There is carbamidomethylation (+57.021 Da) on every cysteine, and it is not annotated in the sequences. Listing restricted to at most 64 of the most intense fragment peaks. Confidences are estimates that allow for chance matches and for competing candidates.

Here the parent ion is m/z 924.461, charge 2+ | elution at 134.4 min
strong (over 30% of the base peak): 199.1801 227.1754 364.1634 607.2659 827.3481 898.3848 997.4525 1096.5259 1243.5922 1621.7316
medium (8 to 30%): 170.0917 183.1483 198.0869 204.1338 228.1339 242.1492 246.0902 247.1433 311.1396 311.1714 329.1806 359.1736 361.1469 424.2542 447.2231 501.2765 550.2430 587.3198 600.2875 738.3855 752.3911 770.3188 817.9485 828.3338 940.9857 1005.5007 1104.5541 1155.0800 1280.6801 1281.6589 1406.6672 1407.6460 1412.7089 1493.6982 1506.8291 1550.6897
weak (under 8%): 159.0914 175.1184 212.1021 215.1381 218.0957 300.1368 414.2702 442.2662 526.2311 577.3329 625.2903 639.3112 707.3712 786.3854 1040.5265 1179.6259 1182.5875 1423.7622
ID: LLAGSYFVVAGYGWCGK
Est. probability: 0.90
Other possibilities: LIAGSYFVVAGYGWCGK, probability 0.10
Mods: only the fixed ones; Bonds covered: 14 of 16; Observed mass: 1846.907 Da; Order not fixed by the main ion series: G16-K17
Ions assigned (first sequence):
204.1338  y2
364.1634  y3
550.2430  y4
607.2659  y5
770.3188  y6
827.3481  y7
898.3848  y8
997.4525  y9
1096.5259  y10
1243.5922  y11
1406.6672  y12
1493.6982  y13
1550.6897  y14
1621.7316  y15
227.1754  b2
442.2662  b5
752.3911  b7
424.2542  b5-H2O
587.3198  b6-H2O
1280.6801  b13-H2O
199.1801  a2
414.2702  a5
228.1339  VAG internal
242.1492  LAG internal
247.1433  FV internal
311.1396  YF internal
329.1806  LAGS internal
159.0914  immonium W

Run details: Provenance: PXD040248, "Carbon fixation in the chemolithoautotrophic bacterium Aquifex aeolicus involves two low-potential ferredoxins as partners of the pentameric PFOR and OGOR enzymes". Sample from Aquifex aeolicus. Sample details: strain: VF5; material: cells; medium: SME mineral medium with H2/CO2 and thiosulfate; time: late exponential phase; extract: soluble fraction. Proteins were digested with trypsin. The fragmentation method was HCD, and the measurements were made on Q Exactive.